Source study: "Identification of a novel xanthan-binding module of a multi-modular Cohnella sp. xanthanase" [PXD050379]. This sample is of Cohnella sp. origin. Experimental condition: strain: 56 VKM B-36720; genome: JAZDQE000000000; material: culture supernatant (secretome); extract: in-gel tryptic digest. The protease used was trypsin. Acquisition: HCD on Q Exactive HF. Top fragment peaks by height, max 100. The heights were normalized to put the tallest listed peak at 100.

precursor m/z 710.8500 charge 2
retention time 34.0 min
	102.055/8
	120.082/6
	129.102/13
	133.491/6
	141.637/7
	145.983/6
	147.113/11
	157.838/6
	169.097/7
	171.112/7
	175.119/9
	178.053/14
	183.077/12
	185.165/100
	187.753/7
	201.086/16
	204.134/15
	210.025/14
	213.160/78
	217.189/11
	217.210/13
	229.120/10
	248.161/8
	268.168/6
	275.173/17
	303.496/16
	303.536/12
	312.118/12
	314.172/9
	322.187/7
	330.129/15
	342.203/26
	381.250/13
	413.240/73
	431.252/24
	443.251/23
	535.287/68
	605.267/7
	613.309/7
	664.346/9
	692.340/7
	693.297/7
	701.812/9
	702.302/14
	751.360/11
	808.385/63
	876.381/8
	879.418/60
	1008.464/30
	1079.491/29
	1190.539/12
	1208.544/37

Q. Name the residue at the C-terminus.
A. Lysine, written K.

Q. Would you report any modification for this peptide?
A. The answer is no.

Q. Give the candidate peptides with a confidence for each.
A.
#1 LVEAEAGSEPYAGK 99%

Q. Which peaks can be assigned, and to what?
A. 102.055 is immonium E, 129.102 is y1-H2O, 147.113 is y1, 183.077 is EA-H2O internal, 185.165 is a2, 201.086 is EA internal, 204.134 is y2, 213.160 is b2, 229.120 is VE internal, 275.173 is y3, 312.118 is EAE-H2O internal, 330.129 is EAE internal, 342.203 is b3, 413.240 is b4, 535.287 is y5, 751.360 is y7, 808.385 is y8, 879.418 is y9, 1008.464 is y10, 1079.491 is y11, 1190.539 is y12-H2O, 1208.544 is y12